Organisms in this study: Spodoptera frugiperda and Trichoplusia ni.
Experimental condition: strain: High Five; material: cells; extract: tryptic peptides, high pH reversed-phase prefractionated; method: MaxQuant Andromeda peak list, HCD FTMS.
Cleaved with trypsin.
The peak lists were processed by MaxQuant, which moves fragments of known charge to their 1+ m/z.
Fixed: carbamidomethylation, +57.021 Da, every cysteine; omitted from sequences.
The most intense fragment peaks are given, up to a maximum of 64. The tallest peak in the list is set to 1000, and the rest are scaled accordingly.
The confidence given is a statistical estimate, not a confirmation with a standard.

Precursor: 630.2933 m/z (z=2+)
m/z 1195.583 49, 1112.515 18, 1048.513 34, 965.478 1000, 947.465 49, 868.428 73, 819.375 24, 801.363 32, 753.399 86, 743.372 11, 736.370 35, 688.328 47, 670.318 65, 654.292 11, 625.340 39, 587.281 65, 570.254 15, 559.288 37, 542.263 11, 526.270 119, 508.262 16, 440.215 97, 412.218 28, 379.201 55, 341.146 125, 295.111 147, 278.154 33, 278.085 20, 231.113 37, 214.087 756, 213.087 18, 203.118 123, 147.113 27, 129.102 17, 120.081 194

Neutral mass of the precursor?
Neutral mass: 1258.572 Da; formula: (m/z − 1.00728) × 2.

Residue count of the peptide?
Residues: 10.

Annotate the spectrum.
120.081 [imm. F], 129.102 [y(1)-H2O+], 147.113 [y(1)+], 213.087 [internal PD], 231.113 [b(2)-CH4SO+], 278.154 [y(2)+], 295.111 [b(2)+], 341.146 [internal PDQ], 379.201 [y(3)+], 440.215 [internal PDQV], 508.262 [y(4)-H2O+], 526.270 [y(4)+], 587.281 [internal PDQVF], 625.340 [y(5)+], 670.318 [b(6)-CH4SO+], 688.328 [internal PDQVFT], 736.370 [y(6)-NH3+], 753.399 [y(6)+], 868.428 [y(7)+], 947.465 [y(8)-H2O+], 965.478 [y(8)+], 1048.513 [y(9)-CH4SO+], 1112.515 [y(9)+]

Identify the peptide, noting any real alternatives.
FM(ox)PDQVFTMK - 99%

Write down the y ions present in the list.
y1, y2, y3, y4, y5, y6, y7, y8 and y9.

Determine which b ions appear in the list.
b2.

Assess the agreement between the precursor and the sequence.
The calculated m/z comes out at 630.2936, for an error of -0.5 ppm.